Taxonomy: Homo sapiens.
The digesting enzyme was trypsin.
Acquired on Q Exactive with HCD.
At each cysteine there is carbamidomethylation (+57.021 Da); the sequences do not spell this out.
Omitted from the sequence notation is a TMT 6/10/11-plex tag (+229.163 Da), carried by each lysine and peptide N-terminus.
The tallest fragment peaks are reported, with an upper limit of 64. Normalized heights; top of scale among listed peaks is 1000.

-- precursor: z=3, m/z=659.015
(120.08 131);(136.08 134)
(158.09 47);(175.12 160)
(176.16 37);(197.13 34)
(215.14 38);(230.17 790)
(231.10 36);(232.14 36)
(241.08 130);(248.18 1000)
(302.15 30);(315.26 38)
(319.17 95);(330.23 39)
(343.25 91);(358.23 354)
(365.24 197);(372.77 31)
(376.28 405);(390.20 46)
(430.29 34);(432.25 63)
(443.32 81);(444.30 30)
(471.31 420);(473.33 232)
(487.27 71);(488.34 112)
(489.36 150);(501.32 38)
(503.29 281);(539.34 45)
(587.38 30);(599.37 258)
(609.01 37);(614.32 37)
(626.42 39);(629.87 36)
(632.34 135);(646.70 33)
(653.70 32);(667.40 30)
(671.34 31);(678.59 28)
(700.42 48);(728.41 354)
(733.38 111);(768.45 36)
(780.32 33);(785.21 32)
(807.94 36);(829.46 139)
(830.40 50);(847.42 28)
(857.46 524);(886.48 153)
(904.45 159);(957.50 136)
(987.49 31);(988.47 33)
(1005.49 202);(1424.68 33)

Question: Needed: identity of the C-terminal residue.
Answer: R = arginine.

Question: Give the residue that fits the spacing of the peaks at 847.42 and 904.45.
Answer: Observed difference: 57.03. Matching residue: glycine (G). Residue mass: 57.02.

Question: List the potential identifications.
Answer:
- QIQEEITGNTEALSGR 0.99

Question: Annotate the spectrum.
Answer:
- 175.12: y1
- 232.14: y2
- 319.17: y3
- 432.25: y4
- 503.29: y5
- 632.34: y6
- 733.38: y7
- 847.42: y8
- 904.45: y9
- 1005.49: y10
- 358.23: b1
- 471.31: b2
- 599.37: b3
- 728.41: b4
- 857.46: b5
- 158.09: y1-NH3
- 302.15: y3-NH3
- 614.32: y6-H2O
- 830.40: y8-NH3
- 987.49: y10-H2O
- 988.47: y10-NH3
- 330.23: a1
- 443.32: a2
- 700.42: a4
- 829.46: a5
- 197.13: int. IT-H2O
- 215.14: int. IT
- 231.10: int. TE
- 230.17: intact tag

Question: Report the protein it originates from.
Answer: Alpha-parvin (PARVA, Q9NVD7), residues 229 to 244.

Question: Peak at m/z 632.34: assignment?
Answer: It is y6 at m/z 632.34: the last 6 residues (EALSGR), charge 1+.